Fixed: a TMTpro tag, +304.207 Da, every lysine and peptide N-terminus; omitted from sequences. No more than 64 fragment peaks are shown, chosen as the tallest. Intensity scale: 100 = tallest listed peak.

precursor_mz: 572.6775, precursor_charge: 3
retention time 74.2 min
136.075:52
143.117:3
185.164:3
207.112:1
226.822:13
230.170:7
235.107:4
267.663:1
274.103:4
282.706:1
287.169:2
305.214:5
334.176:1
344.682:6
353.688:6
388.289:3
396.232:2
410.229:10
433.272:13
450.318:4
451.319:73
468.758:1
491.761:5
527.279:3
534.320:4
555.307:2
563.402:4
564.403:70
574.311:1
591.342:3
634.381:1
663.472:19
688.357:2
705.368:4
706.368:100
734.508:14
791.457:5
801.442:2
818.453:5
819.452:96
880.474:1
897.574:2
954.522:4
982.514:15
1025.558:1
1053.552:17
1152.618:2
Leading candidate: QTGDLYAVLK - very high
Molecular formula: C66[13C]14H132N14[15N]4O22
Error: -0.5 ppm
Explained intensity: 85%
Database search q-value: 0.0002
Neutral mass: 1715.011 Da
Peak identities:
immonium Y 136.075
int. YA-CO 207.112
int. YA 235.107
int. TGD 274.103
y2^2 282.706
intact tag 305.214
int. YAV 334.176
b1 433.272
y1 451.319
b2 534.320
y2 564.403
b3-NH3 574.311
b3 591.342
y3 663.472
b4-H2O 688.357
b4 706.368
y4 734.508
a5 791.457
b5-H2O 801.442
b5 819.452
y5 897.574
a6 954.522
b6 982.514
a7 1025.558
b7 1053.552
b8 1152.618

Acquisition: Enzymatic digestion was performed using trypsin. Note that the instrument was Orbitrap Fusion Lumos.